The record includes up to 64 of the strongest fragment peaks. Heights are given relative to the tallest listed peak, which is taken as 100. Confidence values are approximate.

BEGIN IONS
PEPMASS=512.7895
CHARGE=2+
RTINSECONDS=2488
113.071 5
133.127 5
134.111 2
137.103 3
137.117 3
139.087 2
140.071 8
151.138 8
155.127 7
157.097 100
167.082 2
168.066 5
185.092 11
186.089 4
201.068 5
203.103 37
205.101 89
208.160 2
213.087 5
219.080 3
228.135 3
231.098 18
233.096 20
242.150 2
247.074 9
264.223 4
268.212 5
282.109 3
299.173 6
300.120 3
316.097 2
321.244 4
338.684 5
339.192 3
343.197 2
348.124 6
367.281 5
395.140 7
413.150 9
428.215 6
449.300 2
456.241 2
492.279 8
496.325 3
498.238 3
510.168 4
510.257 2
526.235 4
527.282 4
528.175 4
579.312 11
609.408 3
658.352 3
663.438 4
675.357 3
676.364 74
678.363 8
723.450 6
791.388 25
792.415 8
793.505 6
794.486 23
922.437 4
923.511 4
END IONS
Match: TEANLEVLK[Label:13C(6)15N(2)] [firm]
Modifications: a heavy SILAC label on K9
Mass error: -4.6 ppm
Explained intensity: 18%
Measured neutral mass: 1023.564 Da
Labelled peaks: 155.13 -> y1 +K[Label:13C(6)15N(2)]; 268.21 -> y2 +L; 367.28 -> y3 +V; 496.33 -> y4 +E; 609.41 -> y5 +L; 723.45 -> y6 +N; 794.49 -> y7 +A; 231.10 -> b2 +TE; 137.12 -> y1-H2O; 213.09 -> b2-H2O; 203.10 -> a2

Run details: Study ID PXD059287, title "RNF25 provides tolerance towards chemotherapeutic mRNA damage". Species sampled: Homo sapiens. Sample details: strain: HAP1; material: cells; dose: 5 µM; time: 4 hours; extract: diGly (ubiquitin remnant) peptide enrichment. The protease used was trypsin. Spectra were recorded on Q Exactive Plus using HCD fragmentation.